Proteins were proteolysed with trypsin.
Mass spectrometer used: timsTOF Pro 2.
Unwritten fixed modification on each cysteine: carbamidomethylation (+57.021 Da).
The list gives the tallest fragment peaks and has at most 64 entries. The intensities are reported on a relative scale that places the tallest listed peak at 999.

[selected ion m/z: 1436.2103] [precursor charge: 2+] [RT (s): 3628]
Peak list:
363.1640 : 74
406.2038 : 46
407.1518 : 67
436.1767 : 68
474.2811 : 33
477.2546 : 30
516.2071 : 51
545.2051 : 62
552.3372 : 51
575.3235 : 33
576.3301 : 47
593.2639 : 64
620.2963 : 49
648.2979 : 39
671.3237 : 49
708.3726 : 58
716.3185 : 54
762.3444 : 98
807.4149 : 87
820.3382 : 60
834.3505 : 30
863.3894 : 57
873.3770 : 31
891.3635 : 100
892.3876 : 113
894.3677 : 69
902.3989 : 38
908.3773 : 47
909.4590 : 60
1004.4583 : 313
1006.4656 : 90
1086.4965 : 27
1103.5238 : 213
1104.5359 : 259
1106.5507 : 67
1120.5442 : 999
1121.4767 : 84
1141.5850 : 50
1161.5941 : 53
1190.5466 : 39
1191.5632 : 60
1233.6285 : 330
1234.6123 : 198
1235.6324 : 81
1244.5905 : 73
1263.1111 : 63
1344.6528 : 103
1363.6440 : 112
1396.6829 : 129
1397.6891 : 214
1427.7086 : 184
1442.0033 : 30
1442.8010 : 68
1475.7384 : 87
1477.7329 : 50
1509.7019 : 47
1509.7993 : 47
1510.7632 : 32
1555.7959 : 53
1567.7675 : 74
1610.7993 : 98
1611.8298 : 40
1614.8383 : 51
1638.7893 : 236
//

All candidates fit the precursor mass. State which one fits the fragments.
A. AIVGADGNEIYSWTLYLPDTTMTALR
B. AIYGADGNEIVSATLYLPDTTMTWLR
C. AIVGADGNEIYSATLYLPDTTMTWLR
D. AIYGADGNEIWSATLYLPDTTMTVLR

Choose B, AIYGADGNEIVSATLYLPDTTMTWLR. Match counts for b and y ions: 2 for A, 15 for B, 12 for C and 4 for D.

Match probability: 0.99
Annotated peaks:
1120.5442 y9
1233.6285 y10
1004.4583 b10
1104.5359 b11 isotope
1638.7893 b16
1397.6891 y11 isotope
1103.5238 b11
1427.7086 precursor-NH3++
1396.6829 y11
1344.6528 b14-H2O
762.3444 b8
1610.7993 y13
1006.4656 y8-NH3
807.4149 y6
1475.7384 b15
1244.5905 b13-NH3
407.1518 int. YGAD
1509.7993 y12
648.2979 b7
1190.5466 b12
474.2811 y3
575.3235 y4
873.3770 b9-H2O
1086.4965 b11-NH3